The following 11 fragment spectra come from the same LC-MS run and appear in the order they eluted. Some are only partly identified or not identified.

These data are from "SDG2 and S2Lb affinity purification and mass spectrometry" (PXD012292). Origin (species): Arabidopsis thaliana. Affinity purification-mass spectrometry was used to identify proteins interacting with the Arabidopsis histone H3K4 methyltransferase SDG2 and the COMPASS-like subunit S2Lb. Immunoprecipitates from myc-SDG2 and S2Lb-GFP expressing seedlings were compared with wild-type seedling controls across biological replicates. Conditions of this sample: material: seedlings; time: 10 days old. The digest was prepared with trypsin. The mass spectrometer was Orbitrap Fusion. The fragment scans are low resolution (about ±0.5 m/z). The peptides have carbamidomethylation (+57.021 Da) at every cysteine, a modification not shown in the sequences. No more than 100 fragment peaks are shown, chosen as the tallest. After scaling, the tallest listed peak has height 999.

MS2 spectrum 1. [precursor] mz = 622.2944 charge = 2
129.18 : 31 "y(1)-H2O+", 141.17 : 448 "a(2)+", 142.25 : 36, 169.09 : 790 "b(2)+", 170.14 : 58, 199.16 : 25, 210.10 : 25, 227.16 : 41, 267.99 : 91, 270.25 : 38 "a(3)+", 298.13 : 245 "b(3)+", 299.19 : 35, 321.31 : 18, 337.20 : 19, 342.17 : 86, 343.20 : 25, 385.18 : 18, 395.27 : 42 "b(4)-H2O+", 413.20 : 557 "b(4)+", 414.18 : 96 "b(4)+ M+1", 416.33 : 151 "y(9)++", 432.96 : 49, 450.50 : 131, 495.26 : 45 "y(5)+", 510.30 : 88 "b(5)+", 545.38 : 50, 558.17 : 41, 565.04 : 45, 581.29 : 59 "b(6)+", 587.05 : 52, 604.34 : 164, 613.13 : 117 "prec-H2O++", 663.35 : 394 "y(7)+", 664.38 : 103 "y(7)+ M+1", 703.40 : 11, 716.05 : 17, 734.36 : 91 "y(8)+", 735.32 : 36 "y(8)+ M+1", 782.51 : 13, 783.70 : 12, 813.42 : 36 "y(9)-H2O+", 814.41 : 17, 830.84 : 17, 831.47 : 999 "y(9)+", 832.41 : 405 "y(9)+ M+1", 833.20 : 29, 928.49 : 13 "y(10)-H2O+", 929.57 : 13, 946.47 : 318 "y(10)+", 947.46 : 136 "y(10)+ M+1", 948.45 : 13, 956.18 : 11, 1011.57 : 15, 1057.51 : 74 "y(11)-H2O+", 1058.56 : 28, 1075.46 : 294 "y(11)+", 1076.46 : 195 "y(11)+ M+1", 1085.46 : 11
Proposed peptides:
* [+26.0157]-AAEDPAPASSSSK 85%
Residues the ladder does not order: A1-A2, P7-A8, S9-K13

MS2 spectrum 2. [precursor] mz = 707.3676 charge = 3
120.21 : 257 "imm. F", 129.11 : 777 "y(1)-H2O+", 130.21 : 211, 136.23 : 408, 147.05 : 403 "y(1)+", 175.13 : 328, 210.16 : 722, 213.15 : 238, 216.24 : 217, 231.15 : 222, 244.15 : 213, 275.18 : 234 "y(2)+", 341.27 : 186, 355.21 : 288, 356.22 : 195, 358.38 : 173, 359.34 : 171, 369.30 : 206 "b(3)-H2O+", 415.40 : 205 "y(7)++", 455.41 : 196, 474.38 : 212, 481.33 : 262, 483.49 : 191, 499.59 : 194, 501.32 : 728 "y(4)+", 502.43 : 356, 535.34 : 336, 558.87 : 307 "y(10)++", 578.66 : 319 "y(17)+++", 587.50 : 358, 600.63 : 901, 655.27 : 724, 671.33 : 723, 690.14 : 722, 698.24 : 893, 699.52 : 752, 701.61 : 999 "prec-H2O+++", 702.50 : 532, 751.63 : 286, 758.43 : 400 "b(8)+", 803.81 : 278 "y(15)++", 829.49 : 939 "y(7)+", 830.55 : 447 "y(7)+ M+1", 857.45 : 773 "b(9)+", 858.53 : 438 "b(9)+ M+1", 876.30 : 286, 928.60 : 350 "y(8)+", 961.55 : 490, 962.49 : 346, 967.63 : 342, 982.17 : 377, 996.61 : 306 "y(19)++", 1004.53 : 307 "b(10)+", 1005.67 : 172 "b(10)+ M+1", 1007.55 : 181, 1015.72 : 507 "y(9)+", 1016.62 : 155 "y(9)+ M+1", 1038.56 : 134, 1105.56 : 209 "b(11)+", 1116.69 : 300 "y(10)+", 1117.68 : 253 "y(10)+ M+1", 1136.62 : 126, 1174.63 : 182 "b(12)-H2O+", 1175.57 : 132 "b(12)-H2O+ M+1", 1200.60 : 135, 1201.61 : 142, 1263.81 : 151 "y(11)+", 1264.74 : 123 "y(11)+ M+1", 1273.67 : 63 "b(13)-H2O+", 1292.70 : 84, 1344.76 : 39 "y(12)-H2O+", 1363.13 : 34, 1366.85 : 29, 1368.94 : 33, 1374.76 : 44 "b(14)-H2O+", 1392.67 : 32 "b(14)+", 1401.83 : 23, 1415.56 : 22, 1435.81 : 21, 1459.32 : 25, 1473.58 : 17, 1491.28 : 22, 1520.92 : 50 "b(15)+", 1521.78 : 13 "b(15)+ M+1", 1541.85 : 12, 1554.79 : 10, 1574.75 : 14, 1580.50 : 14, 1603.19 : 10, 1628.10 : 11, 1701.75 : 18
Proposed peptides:
* KEEAGN[+0.9840]GAVFTSVTQVPEKK 90%
Chemical formula: C92H150N24O33; Residues the ladder does not order: A4-G5, N6-A8, P17-E18

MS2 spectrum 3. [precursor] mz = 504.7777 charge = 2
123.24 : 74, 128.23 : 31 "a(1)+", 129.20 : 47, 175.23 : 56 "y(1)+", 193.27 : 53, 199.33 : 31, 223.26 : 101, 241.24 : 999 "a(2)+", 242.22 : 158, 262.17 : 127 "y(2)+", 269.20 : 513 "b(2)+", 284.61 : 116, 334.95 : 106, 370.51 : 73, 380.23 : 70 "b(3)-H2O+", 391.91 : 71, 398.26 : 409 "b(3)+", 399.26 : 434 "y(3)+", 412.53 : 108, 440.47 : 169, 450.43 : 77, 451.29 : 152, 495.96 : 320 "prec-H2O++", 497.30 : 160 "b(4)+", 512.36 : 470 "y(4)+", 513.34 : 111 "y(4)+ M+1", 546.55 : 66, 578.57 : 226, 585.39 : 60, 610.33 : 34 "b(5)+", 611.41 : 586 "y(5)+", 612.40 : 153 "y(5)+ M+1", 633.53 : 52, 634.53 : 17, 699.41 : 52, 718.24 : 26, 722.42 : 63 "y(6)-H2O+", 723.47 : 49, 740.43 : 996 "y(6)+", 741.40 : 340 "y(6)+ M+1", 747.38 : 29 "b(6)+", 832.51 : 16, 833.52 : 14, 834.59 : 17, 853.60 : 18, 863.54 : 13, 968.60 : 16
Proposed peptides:
* [+26.0157]-ELEVIHSR 75%

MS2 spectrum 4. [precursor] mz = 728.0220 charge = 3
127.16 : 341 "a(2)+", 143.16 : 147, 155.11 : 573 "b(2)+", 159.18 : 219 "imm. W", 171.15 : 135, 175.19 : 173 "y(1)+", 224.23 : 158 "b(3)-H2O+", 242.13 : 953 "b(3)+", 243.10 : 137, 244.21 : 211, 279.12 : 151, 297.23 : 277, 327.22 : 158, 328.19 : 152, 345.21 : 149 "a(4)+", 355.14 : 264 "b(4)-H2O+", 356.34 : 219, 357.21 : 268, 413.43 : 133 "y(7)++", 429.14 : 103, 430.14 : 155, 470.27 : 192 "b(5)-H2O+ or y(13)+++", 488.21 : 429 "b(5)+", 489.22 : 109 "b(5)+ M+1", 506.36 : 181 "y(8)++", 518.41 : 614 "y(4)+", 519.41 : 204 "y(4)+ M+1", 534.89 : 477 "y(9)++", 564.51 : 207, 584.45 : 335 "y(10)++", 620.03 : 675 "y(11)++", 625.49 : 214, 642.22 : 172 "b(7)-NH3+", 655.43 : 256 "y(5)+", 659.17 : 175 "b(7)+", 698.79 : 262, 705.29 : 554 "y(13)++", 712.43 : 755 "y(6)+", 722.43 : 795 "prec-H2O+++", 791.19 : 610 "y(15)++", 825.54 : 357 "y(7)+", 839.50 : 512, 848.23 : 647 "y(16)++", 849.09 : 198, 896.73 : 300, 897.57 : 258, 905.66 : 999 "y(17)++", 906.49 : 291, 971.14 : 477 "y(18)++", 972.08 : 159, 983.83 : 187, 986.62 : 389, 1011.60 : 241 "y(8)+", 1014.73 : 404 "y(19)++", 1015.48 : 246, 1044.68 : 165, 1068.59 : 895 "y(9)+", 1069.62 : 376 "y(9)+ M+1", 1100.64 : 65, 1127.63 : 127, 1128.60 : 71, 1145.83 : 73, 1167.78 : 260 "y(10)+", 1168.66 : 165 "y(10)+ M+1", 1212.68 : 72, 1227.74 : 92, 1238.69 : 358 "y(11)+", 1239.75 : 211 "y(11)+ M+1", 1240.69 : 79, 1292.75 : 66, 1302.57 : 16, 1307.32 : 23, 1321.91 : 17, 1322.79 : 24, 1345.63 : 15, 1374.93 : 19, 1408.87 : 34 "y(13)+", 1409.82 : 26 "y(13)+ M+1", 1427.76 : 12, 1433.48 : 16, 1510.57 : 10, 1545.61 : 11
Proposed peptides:
* [+26.0157]-AGSMDNGDGIAVGWLGHPVFR 85%
Residues the ladder does not order: A1-G2, G9-I10, P18-F20

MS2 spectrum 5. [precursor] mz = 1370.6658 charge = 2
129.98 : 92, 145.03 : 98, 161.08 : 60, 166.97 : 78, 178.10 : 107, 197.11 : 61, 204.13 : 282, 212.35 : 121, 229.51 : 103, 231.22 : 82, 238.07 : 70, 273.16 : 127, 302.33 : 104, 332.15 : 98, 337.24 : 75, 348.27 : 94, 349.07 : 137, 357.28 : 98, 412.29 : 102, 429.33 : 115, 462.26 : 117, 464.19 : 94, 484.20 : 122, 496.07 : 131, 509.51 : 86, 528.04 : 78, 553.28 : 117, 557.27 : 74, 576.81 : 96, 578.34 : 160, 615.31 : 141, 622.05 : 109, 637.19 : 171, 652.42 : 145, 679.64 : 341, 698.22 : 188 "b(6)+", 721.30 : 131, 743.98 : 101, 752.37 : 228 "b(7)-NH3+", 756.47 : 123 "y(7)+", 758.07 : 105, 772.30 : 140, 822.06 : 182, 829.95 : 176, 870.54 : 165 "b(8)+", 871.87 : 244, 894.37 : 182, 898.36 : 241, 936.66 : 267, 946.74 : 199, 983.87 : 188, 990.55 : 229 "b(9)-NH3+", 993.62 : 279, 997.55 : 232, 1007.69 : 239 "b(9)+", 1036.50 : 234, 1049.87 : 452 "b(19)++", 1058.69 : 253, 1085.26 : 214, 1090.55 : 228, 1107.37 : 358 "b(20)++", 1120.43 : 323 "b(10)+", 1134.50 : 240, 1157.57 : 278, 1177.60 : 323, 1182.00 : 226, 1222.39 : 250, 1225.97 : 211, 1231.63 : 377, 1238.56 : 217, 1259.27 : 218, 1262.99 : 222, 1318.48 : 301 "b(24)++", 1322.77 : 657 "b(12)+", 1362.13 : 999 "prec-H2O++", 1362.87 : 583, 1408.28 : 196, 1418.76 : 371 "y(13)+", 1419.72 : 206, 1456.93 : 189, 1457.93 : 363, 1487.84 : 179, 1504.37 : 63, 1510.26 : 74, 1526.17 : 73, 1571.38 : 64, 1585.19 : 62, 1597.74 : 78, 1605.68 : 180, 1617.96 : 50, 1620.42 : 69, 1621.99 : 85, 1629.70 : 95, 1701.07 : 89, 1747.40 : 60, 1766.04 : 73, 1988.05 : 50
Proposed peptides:
* GPLNNW[+15.9949]ATHLSDPLHTTIIDTFSSS 55%

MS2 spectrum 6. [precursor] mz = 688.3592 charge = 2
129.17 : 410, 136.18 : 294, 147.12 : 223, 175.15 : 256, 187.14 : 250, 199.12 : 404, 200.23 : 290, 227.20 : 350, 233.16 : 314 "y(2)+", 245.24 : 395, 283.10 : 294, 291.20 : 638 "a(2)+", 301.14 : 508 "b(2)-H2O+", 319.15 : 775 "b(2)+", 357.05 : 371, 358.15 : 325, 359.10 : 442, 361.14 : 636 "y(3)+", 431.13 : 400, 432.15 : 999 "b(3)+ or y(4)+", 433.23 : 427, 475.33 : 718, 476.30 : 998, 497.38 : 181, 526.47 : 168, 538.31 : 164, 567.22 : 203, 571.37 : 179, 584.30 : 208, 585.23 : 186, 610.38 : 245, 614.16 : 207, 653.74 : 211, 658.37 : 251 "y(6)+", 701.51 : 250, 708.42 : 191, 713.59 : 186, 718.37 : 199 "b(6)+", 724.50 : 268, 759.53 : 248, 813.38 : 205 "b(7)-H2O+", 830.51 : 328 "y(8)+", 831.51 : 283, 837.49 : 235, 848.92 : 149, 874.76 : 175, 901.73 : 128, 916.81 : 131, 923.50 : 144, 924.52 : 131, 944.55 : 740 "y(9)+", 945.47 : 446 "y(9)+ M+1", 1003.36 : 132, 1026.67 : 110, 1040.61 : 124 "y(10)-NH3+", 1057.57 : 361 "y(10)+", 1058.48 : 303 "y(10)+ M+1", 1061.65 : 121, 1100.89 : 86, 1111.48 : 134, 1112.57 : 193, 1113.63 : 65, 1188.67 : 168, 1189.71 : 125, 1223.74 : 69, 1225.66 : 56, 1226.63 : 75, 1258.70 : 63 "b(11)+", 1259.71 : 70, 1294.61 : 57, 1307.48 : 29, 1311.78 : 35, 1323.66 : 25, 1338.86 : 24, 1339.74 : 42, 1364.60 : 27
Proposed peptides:
* [+42.0106]-EFLNGDLIAKDV 65%

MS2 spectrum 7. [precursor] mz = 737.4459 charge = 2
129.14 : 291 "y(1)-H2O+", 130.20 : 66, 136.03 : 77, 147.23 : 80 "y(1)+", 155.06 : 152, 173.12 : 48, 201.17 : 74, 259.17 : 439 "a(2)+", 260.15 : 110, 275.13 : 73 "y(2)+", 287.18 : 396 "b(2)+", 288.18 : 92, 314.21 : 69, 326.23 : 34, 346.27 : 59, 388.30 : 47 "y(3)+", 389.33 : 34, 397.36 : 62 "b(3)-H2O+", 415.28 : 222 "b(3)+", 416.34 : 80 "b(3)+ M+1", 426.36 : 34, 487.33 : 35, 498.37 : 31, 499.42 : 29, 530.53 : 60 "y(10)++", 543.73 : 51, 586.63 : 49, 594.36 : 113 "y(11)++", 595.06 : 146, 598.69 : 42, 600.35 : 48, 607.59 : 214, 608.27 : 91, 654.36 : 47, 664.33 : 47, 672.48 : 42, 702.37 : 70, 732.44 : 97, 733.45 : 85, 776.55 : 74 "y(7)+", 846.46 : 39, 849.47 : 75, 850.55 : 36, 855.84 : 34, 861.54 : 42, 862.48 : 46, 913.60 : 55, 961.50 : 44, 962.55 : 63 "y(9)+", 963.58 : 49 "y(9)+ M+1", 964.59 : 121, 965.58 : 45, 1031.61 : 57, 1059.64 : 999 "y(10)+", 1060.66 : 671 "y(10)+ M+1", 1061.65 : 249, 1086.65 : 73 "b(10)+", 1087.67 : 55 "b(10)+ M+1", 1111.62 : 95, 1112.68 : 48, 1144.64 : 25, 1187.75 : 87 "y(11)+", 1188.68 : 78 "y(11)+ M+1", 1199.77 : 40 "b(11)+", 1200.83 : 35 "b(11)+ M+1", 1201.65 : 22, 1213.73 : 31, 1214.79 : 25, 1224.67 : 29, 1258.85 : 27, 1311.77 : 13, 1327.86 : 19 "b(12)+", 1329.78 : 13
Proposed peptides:
* [+26.0157]-FLKPSVAGFLLQK 45%

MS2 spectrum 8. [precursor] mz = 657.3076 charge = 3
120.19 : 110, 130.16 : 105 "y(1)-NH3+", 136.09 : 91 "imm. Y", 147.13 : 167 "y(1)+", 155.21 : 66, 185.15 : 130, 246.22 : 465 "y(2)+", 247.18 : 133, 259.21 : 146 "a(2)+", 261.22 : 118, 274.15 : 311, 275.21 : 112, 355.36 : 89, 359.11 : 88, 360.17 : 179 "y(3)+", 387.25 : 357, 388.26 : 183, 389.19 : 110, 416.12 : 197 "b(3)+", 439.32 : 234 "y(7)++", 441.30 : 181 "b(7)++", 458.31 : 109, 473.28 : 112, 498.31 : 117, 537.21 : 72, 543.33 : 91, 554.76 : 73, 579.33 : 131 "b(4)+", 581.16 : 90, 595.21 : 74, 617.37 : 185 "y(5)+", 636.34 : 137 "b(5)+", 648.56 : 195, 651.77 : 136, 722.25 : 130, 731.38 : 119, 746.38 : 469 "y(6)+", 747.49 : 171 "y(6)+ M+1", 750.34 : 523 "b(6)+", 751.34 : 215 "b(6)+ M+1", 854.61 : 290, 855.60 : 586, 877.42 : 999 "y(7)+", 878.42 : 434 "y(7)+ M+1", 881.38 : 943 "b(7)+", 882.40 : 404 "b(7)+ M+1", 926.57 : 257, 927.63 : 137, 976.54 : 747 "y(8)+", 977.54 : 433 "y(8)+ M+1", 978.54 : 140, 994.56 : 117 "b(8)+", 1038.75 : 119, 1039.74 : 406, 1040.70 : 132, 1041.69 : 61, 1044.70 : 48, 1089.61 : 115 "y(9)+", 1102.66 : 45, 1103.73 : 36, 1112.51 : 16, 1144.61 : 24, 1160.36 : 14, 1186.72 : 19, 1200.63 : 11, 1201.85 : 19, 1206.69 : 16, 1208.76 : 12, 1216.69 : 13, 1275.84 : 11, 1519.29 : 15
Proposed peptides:
* [+42.0106]-LMEYGNMLVMEQENVK 85%
Chemical formula: C84H136N20O28S3; Residues the ladder does not order: L1-E3, Q12-E13

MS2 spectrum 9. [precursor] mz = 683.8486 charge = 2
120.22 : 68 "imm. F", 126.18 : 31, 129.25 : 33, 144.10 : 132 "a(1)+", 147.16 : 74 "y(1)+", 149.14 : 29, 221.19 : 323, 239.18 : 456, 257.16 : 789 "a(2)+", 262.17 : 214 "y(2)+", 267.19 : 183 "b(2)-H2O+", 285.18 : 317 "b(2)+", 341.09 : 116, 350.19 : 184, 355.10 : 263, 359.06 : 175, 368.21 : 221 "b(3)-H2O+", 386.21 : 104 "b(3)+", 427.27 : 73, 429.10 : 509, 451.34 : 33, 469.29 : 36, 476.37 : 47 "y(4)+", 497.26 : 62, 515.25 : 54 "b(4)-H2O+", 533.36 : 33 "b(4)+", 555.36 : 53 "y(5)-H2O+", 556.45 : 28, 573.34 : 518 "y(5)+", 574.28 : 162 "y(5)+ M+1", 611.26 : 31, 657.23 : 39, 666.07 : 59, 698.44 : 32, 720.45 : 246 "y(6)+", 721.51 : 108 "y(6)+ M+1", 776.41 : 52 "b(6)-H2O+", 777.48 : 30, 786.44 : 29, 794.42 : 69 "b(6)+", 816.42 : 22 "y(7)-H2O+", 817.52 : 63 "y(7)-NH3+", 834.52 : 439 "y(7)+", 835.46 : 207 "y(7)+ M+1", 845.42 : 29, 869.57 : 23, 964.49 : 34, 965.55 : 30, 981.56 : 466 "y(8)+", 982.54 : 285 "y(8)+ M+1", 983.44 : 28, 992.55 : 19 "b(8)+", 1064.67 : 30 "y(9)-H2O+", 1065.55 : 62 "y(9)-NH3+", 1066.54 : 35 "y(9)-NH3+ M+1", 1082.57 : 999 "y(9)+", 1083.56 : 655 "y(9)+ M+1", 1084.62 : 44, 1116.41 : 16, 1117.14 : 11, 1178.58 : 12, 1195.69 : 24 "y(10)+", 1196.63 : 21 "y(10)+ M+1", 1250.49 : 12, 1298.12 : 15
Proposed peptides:
* [+42.0106]-EITFNFPTIDK 85%
Chemical formula: C64H95N13O20; Residues the ladder does not order: none

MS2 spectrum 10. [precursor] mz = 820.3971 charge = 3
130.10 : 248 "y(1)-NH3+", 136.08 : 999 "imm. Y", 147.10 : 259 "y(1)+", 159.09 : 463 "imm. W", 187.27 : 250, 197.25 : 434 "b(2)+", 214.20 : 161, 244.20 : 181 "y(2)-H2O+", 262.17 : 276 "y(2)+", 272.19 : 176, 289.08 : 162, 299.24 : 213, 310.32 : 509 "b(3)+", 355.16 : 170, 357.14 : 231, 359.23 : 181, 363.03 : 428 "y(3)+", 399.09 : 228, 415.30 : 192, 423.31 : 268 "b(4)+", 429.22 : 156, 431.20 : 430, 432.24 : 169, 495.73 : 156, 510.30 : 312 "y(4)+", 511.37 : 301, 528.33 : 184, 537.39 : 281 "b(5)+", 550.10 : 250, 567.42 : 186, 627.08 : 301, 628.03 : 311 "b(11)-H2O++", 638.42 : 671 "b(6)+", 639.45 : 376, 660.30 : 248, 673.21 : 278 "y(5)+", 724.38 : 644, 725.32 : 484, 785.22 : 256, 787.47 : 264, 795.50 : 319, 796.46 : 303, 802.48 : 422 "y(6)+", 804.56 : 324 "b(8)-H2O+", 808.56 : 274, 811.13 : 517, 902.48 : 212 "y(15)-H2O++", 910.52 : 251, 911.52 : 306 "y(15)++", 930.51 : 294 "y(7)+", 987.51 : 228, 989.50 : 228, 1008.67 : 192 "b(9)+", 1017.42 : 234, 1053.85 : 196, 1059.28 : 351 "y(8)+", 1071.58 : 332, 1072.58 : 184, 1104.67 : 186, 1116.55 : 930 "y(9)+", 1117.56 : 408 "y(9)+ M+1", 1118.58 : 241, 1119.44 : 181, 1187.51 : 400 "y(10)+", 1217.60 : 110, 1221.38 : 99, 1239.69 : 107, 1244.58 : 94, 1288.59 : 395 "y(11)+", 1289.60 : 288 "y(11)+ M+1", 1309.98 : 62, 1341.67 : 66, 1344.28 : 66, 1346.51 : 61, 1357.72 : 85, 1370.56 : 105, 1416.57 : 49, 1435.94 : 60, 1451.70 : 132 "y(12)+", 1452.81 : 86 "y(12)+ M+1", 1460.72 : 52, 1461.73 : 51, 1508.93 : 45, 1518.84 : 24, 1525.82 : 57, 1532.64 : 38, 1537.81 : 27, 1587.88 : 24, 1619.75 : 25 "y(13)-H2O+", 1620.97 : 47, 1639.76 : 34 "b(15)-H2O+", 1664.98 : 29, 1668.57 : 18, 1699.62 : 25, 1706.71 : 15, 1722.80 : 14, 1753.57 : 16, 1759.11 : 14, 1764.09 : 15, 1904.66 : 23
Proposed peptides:
* [+26.0157]-IGILNTPSWYTAGEQEYFTDK 85%
Residues the ladder does not order: I1-G2, P7-W9

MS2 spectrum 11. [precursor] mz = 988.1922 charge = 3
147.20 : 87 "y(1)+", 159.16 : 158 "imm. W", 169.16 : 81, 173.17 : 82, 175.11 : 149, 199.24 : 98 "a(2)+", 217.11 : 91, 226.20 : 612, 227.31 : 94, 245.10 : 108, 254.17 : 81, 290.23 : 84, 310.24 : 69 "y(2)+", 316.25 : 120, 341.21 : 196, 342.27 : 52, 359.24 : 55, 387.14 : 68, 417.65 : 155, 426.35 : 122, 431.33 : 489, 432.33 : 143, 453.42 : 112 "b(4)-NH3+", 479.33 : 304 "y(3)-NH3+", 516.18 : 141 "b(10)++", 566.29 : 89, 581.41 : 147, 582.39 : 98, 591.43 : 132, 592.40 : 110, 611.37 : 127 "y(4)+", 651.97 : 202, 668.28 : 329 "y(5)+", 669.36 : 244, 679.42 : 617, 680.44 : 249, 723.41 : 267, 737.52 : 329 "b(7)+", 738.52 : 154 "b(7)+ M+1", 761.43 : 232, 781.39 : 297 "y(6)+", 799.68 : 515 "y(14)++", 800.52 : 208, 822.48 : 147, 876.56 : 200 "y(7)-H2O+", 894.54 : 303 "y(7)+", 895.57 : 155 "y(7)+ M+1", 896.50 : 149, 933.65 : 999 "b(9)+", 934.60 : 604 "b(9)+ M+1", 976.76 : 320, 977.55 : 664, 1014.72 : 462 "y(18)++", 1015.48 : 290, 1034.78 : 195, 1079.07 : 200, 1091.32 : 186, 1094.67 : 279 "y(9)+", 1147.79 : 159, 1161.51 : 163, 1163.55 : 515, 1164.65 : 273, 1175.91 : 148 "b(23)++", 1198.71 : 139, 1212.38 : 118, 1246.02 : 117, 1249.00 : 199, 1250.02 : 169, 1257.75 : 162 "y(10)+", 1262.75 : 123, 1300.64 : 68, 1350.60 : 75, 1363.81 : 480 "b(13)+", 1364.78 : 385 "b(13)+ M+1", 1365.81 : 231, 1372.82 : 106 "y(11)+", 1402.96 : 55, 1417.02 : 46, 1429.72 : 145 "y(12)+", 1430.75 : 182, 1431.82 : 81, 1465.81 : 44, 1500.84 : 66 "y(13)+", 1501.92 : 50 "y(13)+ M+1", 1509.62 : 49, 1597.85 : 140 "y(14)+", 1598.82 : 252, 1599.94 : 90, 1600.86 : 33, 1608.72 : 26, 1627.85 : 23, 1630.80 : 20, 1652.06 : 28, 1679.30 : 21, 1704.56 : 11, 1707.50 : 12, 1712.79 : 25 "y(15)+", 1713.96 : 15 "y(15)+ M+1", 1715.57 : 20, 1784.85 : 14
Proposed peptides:
* ILSRPGIPVPFADPAGDYTVLIGDWYK selected as M+2 99%
Chemical formula: C141H210N32O38; Residues the ladder does not order: I1-I7, P8-V9, F11-A12, T19-V20, D24-W25